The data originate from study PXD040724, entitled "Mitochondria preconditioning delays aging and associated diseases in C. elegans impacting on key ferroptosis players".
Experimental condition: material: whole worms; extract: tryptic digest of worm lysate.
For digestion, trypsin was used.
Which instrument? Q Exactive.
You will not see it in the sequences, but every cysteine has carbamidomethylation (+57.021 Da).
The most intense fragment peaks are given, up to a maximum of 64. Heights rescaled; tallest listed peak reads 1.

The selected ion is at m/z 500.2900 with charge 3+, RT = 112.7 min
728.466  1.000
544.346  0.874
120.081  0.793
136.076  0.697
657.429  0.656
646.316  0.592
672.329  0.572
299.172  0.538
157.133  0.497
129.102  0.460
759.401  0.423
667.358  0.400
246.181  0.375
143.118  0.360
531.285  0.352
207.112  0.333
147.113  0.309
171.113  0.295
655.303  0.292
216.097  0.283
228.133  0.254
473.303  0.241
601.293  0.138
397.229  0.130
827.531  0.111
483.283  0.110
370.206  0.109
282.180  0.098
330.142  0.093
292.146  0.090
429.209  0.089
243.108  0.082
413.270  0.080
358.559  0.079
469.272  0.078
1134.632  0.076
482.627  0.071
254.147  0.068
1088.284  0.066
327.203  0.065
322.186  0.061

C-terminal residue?
Lysine, written K.

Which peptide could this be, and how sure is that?
SQNVTAAVAIANIVK
Est. probability: 99%

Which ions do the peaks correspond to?
y7	728.466
y5	544.346
y6	657.429
b7	672.329
int. IAN	299.172
y1-H2O	129.102
y2	246.181
int. AV-CO	143.118
y1	147.113
int. AV	171.113
b7-NH3	655.303
b2	216.097
int. NI	228.133
y4	473.303
b6	601.293
y8	827.531
int. AIAN	370.206
b3	330.142
b4	429.209
int. QN	243.108
int. NIV	327.203